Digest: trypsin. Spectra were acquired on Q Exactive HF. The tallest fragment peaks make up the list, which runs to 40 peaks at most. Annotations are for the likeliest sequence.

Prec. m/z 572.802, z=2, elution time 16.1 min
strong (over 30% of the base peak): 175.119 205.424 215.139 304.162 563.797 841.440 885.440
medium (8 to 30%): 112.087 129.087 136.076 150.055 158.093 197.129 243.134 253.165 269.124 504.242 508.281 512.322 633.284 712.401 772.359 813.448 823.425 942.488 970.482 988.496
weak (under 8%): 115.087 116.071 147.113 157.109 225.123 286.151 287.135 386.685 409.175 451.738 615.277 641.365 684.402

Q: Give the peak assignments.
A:
y1	175.119
y2	304.162
y4	504.242
y5	633.284
y7^2+	451.738
y8^2+	508.281
b2	243.134
b4	512.322
b5	641.365
b6	712.401
b7	841.440
b8	970.482
y1-18	157.109
y1-17	158.093
y2-18	286.151
y2-17	287.135
y5-18	615.277
y6-17	772.359
y6-17^2+	386.685
y7-17	885.440
b2-18	225.123
b7-18	823.425
a2	215.139
a6	684.402
a7	813.448
a8	942.488
parent-18^2+	563.797
immonium R-17	112.087

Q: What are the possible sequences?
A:
  EIIREAEER, 99%